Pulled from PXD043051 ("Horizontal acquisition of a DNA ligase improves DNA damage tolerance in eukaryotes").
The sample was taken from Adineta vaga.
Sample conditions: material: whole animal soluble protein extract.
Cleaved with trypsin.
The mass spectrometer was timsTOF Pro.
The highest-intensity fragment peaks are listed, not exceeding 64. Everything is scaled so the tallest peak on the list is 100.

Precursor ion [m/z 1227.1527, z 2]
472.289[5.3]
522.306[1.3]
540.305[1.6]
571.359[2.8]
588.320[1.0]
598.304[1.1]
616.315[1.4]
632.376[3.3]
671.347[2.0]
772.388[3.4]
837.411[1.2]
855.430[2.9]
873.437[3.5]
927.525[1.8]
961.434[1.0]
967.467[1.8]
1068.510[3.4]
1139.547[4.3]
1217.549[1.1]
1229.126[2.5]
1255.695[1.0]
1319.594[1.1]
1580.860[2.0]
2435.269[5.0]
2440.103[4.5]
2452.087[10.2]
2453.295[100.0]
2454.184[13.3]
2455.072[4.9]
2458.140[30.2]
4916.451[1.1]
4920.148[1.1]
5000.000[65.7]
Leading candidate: VPLTEMTTPDINTIENVIPTVR (fairly confident, 90%)
Modifications: none
Calculated monoisotopic mass: 2452.2883 Da
Matched intensity: 43%
Bonds covered: 7 of 21
Observed mass: 2452.291 Da
Stretches of unproven order: V1-E5, P9-I11, N12-I14, E15-I18, P19-R22
Labelled peaks: y4 at 472.29 | y8 at 927.53 | y11 at 1255.70 | y14 at 1580.86 | b5 at 540.31 | b6 at 671.35 | b7 at 772.39 | b8 at 873.44 | b8-H2O at 855.43 | precursor at 2453.30